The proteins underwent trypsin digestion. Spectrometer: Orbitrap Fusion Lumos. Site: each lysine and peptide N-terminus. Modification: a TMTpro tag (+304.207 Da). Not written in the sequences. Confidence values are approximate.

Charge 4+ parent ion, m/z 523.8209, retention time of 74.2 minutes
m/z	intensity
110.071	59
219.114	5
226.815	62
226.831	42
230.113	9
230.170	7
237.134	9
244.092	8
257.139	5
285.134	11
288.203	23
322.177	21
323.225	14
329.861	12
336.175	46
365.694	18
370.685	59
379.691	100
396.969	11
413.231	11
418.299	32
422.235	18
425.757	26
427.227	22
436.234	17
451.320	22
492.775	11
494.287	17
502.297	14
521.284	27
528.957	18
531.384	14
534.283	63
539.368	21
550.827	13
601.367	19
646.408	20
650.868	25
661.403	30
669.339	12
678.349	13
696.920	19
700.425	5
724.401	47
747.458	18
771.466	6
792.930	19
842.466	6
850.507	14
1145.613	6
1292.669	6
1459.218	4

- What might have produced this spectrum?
  LINKEDAVVVDLR (prob. 99%)

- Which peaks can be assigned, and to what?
  - b1, 418.30
- b6(2+), 661.40
- y2, 288.20
- b4(2+), 539.37
- y5, 601.37
- b7(2+), 696.92
- b2, 531.38
- y4, 502.30
- y7, 771.47